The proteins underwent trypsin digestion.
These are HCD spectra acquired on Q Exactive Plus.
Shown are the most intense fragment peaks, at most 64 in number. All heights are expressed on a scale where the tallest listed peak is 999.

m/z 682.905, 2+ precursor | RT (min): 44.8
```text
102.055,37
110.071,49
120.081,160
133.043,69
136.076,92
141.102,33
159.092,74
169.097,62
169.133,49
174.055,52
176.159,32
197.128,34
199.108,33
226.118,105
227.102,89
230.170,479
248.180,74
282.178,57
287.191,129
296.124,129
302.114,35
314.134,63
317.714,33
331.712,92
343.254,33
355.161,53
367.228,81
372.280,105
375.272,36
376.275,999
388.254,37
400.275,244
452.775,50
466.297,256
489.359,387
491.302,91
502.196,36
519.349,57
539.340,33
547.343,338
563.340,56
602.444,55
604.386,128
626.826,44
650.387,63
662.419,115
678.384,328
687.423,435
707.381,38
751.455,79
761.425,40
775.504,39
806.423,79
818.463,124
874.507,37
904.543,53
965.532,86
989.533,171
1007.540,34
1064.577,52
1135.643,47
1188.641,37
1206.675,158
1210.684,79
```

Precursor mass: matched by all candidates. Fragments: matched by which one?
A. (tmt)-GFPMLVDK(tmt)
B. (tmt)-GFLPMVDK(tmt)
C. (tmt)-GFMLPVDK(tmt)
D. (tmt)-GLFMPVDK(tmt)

D, sequence (tmt)-GLFMPVDK(tmt).

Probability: 99%
Fragment ions: 376.275 y1; 491.302 y2; 687.423 y4; 818.463 y5; 965.532 y6; 287.191 b1; 400.275 b2; 547.343 b3; 678.384 b4; 874.507 b6; 989.533 b7; 372.280 a2; 519.349 a3; 650.387 a4; 169.133 int PV-CO; 197.128 int PV; 120.081 imm F; 230.170 cleaved tag